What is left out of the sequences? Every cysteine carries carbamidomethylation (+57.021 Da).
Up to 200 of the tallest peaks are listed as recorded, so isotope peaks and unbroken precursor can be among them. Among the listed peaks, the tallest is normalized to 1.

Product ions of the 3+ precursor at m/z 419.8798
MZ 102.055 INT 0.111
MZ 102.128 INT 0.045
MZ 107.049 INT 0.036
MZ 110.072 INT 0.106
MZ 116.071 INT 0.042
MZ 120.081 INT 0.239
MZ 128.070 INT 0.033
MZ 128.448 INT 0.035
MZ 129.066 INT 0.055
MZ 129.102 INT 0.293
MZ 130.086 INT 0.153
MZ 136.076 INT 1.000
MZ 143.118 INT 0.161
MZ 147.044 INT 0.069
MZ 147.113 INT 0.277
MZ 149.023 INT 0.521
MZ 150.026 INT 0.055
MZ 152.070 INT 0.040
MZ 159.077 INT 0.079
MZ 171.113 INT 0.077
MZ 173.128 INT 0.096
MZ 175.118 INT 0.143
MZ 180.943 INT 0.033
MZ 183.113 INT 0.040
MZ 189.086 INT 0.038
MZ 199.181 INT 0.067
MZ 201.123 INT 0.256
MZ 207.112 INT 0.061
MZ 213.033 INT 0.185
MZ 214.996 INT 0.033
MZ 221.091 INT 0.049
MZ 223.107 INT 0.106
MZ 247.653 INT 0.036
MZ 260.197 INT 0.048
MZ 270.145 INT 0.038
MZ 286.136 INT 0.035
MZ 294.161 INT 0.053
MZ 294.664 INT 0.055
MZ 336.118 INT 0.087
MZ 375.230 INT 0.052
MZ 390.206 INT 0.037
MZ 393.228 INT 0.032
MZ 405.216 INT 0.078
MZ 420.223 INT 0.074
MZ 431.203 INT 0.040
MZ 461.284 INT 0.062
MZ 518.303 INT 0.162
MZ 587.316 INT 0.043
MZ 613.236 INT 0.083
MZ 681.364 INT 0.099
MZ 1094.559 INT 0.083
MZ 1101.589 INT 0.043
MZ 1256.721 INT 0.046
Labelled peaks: y1 147.113, y4 461.284, y5 518.303, y6 681.364, y8(2+) 405.216, y11 1094.559, b2 221.091, b3 336.118, y1-H2O 129.102, y1-NH3 130.086, immonium Y 136.076
Sequences that fit:
  YGDLGAYGSARK	very strong, 99%
PTMs: none | Theoretical neutral mass: 1256.6149 Da | Intensity explained: 40% | Bonds covered: 8 of 11 | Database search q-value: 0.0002 | Protein match: NADH dehydrogenase [ubiquinone] 1 beta subcomplex subunit 10 (ndufb10, Q6PC16) | Order taken from the database: G5-A6, S9-R11

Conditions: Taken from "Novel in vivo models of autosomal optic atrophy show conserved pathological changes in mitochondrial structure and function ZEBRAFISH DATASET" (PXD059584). This one is from Danio rerio. Experimental condition: material: larval heads. The digesting enzyme was trypsin. Instrument of acquisition: Q Exactive. Peaks come from MaxQuant's processed lists, in which most multiply charged fragments are given as 1+.